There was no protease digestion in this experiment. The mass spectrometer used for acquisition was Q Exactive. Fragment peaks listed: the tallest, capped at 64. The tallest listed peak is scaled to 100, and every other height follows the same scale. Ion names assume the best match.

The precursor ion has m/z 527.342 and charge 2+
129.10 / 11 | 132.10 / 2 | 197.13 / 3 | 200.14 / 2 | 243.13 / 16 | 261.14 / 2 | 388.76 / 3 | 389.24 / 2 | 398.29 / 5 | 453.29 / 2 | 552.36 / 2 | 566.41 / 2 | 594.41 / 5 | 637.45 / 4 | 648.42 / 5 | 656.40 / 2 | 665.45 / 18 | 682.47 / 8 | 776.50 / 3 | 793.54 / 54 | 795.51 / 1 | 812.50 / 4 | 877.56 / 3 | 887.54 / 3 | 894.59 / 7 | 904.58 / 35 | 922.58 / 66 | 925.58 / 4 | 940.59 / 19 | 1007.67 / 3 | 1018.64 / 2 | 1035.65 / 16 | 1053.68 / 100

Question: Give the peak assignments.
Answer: 132.10 y(1) +L, 261.14 y(2) +E, 389.24 y(3) +K, 656.40 y(6) +PVA, 812.50 y(7) +R, 925.58 y(8) +I, 398.29 b(3) +KIR, 594.41 b(5) +PV, 665.45 b(6) +A, 793.54 b(7) +K, 922.58 b(8) +E, 243.13 y(2)-18, 648.42 b(6)-17, 388.76 b(7)-17(2+), 566.41 a(5), 637.45 a(6), 894.59 a(8), 1053.68 precursor, 197.13 int PV, 200.14 int AK

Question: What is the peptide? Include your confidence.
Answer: KIRPVAKEL
How sure: near certain

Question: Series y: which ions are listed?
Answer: y1, y2, y3, y6, y7 and y8.